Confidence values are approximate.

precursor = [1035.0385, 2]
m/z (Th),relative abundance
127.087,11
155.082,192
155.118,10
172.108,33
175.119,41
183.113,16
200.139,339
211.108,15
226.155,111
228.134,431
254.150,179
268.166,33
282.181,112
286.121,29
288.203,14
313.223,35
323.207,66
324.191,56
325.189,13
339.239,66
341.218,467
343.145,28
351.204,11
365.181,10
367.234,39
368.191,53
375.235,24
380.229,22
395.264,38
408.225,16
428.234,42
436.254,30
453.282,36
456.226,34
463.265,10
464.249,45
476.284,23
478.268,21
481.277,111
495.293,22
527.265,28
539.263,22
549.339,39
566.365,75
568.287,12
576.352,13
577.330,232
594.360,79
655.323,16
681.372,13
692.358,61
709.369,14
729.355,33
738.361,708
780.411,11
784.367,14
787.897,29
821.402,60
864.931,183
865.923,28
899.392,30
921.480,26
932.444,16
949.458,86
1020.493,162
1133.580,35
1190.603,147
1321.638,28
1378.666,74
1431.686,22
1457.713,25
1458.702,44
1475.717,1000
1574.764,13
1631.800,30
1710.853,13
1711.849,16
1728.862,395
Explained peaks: y1 175.119; y2 288.203; y3 375.235; y4 476.284; y5 577.330; y6 692.358; y7 821.402; y8 949.458; y9 1020.493; y10 1133.580; y11 1190.603; y12 1321.638; y13 1378.666; y14 1475.717; y14^2 738.361; y15^2 787.897; y16 1631.800; y17 1728.862; y17^2 864.931; y18^2 921.480; b2 228.134; b3 341.218; b5 495.293; b6 594.360; y14-H2O 1457.713; y14-NH3 1458.702; y14-H2O^2 729.355; y17-H2O 1710.853; y17-NH3 1711.849; b2-NH3 211.108; b3-H2O 323.207; b3-NH3 324.191; b5-NH3 478.268; b6-H2O 576.352; a2 200.139; a3 313.223; a6 566.365; internal PG-CO 127.087; internal PG 155.082; internal PGV 254.150; internal LPG 268.166; internal PGM 286.121; internal PGMG 343.145; internal PGVP 351.204; internal LPGV 367.234; internal PGVPG 408.225; internal PGMGL 456.226; internal PGMGLA 527.265; internal PGVPGM 539.263
Candidates:
  NLLPGVPGMGLAQEDTTSLR (confident)
Mods: none | Bonds covered: 18 of 19 | Residues whose order the peaks leave open: N1-L2

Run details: Sample conditions: run type: standard. These are HCD spectra. Source: synthetic peptides.